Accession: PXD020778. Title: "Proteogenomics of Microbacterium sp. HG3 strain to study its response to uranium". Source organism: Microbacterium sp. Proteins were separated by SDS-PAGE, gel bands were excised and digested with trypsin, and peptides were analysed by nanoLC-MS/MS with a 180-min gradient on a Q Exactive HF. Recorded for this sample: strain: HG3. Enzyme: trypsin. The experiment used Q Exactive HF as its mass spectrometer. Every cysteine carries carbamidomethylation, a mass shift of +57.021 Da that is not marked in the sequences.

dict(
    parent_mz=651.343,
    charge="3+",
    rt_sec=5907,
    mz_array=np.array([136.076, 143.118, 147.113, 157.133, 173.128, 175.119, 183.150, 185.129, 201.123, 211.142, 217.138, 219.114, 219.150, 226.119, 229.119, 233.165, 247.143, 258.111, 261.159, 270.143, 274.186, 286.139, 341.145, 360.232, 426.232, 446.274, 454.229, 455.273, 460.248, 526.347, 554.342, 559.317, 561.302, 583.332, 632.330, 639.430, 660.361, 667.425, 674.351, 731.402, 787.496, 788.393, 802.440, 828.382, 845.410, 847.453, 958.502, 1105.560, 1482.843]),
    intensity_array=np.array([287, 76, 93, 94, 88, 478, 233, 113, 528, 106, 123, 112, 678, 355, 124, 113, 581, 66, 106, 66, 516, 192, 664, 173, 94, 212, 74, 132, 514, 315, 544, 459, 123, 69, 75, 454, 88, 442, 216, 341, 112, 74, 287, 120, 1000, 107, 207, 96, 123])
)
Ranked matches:
1. VFLASTVEFLGNDVGEVR (0.99)
Formula: C88H138N22O28; Theoretical neutral mass: 1951.0051 Da; Explained intensity: 51%; Cleavages seen: 11 of 17; Measured neutral mass: 1951.007 Da; Residues the ladder does not order: V1-F2, A4-E8, G15-E16
Interpreted peaks: 845.410 y8 | 219.150 a2 | 247.143 b2 | 201.123 internal TV | 274.186 y2 | 460.248 y4 | 175.119 y1 | 559.317 y5 | 674.351 y6 | 958.502 y9 | 360.232 b3 | 828.382 y8-NH3 | 185.129 internal LA | 233.165 internal FL-CO | 847.453 b8 | 261.159 internal FL | 1105.560 y10 | 157.133 internal LA-CO | 173.128 internal TV-CO | 788.393 y7
Another precursor seems to contribute: DLGYESADDALAAVDATVR (3+, m/z 651.31): 229.119 b2 | 286.139 b3 | 446.274 y4 | 660.361 y6 | 731.402 y7 | 802.440 y8